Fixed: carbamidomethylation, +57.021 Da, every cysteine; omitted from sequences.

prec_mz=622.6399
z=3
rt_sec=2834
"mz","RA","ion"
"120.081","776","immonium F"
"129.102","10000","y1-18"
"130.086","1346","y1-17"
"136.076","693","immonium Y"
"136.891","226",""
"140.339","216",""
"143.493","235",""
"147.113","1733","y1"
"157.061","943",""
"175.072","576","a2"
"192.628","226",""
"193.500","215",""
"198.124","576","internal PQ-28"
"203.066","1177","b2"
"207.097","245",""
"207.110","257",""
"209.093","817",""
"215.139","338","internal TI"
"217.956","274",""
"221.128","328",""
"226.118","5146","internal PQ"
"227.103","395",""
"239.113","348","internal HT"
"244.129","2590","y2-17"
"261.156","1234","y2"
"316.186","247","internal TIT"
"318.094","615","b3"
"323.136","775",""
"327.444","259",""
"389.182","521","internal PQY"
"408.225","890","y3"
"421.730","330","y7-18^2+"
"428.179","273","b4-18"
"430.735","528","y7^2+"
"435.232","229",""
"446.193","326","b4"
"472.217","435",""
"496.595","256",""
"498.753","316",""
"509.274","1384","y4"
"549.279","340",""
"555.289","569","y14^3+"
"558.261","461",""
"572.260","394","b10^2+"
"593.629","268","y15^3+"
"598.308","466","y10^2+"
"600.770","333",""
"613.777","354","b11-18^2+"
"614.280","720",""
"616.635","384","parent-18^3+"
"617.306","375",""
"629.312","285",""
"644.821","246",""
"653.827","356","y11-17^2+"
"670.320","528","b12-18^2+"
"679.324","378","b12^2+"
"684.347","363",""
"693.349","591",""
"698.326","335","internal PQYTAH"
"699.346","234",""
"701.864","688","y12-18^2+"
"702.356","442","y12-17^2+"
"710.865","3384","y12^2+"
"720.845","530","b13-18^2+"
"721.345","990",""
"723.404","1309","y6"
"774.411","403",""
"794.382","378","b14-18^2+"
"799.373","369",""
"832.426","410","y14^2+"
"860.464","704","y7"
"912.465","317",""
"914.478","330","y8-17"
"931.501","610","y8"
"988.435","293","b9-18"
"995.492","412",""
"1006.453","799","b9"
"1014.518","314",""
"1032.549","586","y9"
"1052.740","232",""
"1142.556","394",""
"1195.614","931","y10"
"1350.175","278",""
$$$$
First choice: SDDKPQYTAHTITFNK
Conf.: 99%
Alternative assignments: none found
Formula: C82H124N22O28 | Calculated monoisotopic mass: 1864.8955 Da | Cleavages seen: 13 of 15 | Order not fixed by the main ion series: P5-Q6, T11-I12

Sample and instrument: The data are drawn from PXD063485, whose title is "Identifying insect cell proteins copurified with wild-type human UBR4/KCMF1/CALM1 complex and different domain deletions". The sample analysed here came from Trichoplusia ni. Experimental condition: strain: High Five cells; material: purified recombinant human UBR4/KCMF1/CALM1 complex with copurified insect proteins; extract: HisTrap affinity and size-exclusion purification. Digestion was done with trypsin. Data were collected with HCD fragmentation on Orbitrap Exploris 480.